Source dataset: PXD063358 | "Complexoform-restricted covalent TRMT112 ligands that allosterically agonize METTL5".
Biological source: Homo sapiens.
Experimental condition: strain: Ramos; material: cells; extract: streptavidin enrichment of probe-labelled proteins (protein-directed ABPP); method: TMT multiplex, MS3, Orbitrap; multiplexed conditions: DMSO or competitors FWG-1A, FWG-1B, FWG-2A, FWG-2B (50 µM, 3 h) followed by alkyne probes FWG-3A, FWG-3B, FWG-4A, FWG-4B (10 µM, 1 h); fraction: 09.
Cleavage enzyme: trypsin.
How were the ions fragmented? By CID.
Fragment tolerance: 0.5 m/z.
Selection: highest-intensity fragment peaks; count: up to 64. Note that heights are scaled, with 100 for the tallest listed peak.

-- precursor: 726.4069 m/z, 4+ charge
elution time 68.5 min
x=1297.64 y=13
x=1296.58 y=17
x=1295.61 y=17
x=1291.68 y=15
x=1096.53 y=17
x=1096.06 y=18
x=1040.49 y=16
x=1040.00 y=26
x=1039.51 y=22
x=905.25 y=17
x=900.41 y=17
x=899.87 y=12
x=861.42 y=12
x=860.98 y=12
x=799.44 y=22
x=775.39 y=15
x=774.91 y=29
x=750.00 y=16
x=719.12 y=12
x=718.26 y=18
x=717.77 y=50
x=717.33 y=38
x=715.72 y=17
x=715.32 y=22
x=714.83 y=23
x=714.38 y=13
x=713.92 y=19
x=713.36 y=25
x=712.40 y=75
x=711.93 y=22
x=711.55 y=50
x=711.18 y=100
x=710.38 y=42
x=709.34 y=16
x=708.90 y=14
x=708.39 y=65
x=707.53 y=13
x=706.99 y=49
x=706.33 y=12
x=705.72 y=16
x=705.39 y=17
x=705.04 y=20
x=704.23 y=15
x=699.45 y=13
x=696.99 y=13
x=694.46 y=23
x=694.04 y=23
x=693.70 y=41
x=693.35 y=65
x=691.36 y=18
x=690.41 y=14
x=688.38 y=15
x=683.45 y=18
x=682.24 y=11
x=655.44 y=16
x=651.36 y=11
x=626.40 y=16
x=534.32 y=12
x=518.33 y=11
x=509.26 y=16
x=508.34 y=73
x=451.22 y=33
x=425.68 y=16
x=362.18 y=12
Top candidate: (tmtpro)-K(tmtpro)IPGISSTGVGDGGNELGM(ox)GK(tmtpro) (firm, 99%)
Formula: C106[13C]21H215N27[15N]6O40S | Mass error: -2.3 ppm | Share of listed intensity explained: 16% | Protein match: D-glutamate cyclase, mitochondrial (DGLUCY, Q7Z3D6) | Taxon: Homo sapiens | Precursor neutral mass: 2901.598 Da
Ion assignments: {"y2": 508.34, "y1": 451.22, "b10^2": 774.91, "b16^2": 1040.00, "b17^2": 1096.06, "y3": 655.44, "y2 M+1": 509.26, "b7": 1291.68, "b8^2": 696.99, "b12^2": 860.98}